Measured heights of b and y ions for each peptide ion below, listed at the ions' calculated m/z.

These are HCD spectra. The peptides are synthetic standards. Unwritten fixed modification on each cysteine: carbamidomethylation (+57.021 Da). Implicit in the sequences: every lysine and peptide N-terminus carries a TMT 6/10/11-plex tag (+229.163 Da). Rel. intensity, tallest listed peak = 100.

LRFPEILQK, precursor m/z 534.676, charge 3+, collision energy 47
250.18 Th / 63 [b2²⁺]
323.72 Th / 4 [b3²⁺]
343.25 Th / 29 [b1]
372.24 Th / 11 [b4²⁺]
376.28 Th / 92 [y1]
436.76 Th / 100 [b5²⁺]
493.31 Th / 14 [b6²⁺]
499.36 Th / 17 [b2]
504.33 Th / 81 [y2]
549.85 Th / 8 [b7²⁺]
613.88 Th / 3 [b8²⁺]
617.42 Th / 52 [y3]
630.39 Th / 30 [y8²⁺]
646.42 Th / 4 [b3]
730.50 Th / 16 [y4]
743.48 Th / 3 [b4]
859.55 Th / 4 [y5]
872.52 Th / 46 [b5]
956.60 Th / 13 [y6]
985.60 Th / 9 [b6]
1098.69 Th / 6 [b7]
1103.67 Th / 2 [y7]

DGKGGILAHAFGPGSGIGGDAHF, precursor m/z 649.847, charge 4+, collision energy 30
166.09 Th / 1 [y1]
303.15 Th / 15 [y2]
345.20 Th / 3 [b1]
374.18 Th / 12 [y3]
436.60 Th / 92 [b9³⁺]
437.26 Th / 16 [b5²⁺]
460.28 Th / 89 [b10³⁺]
493.81 Th / 9 [b6²⁺]
507.74 Th / 22 [y11²⁺]
509.30 Th / 27 [b11³⁺]
528.31 Th / 42 [b12³⁺]
536.25 Th / 9 [y12²⁺]
546.23 Th / 2 [y5]
550.35 Th / 20 [b7²⁺]
560.66 Th / 2 [b13³⁺]
579.67 Th / 9 [b14³⁺]
585.87 Th / 100 [b8²⁺]
603.25 Th / 13 [y6]
608.68 Th / 6 [b15³⁺]
609.78 Th / 2 [y13²⁺]
627.68 Th / 15 [b16³⁺]
654.40 Th / 25 [b9²⁺]
665.38 Th / 9 [b17³⁺]
684.39 Th / 3 [b18³⁺]
689.91 Th / 15 [b10²⁺]
703.39 Th / 2 [b19³⁺]
713.83 Th / 1 [y15²⁺]
716.34 Th / 2 [y7]
741.74 Th / 25 [b20³⁺]
763.45 Th / 7 [b11²⁺]
765.41 Th / 11 [b21³⁺]
773.36 Th / 6 [y8]
791.96 Th / 10 [b12²⁺]
860.39 Th / 3 [y9]
917.41 Th / 4 [y10]
1014.46 Th / 9 [y11]
1071.49 Th / 11 [y12]
1170.72 Th / 1 [b8]
1218.55 Th / 7 [y13]
1289.59 Th / 2 [y14]

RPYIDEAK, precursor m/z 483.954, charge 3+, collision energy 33
193.64 Th / 5 [b1²⁺]
288.68 Th / 1 [y3²⁺]
323.70 Th / 5 [b3²⁺]
376.28 Th / 23 [y1]
380.24 Th / 3 [b4²⁺]
386.27 Th / 4 [b1]
437.75 Th / 100 [b5²⁺]
447.31 Th / 33 [y2]
502.27 Th / 16 [b6²⁺]
532.79 Th / 2 [y7²⁺]
537.79 Th / 3 [b7²⁺]
576.36 Th / 51 [y3]
691.38 Th / 26 [y4]
804.47 Th / 3 [y5]
874.50 Th / 5 [b5]
1003.54 Th / 1 [b6]
1064.58 Th / 3 [y7]
1074.58 Th / 2 [b7]

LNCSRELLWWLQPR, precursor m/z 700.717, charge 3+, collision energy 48
175.12 Th / 55 [y1]
272.17 Th / 100 [y2]
343.25 Th / 41 [b1]
400.23 Th / 17 [y3]
430.73 Th / 16 [b5²⁺]
457.30 Th / 33 [b2]
495.26 Th / 23 [b6²⁺]
513.31 Th / 30 [y4]
551.80 Th / 26 [b7²⁺]
608.34 Th / 36 [b8²⁺]
617.33 Th / 19 [b3]
699.39 Th / 32 [y5]
701.38 Th / 23 [b9²⁺]
704.36 Th / 12 [b4]
794.42 Th / 3 [b10²⁺]
860.46 Th / 1 [b5]
885.47 Th / 21 [y6]
989.50 Th / 1 [b6]
998.56 Th / 9 [y7]
1102.59 Th / 2 [b7]
1111.64 Th / 5 [y8]
1215.67 Th / 6 [b8]
1240.68 Th / 4 [y9]
1401.75 Th / 2 [b9]

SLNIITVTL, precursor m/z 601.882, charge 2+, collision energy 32
132.10 Th / 8 [y1]
233.15 Th / 57 [y2]
430.29 Th / 6 [b2]
544.33 Th / 52 [b3]
657.41 Th / 100 [b4]
770.50 Th / 48 [b5]
871.55 Th / 50 [b6]
970.61 Th / 9 [b7]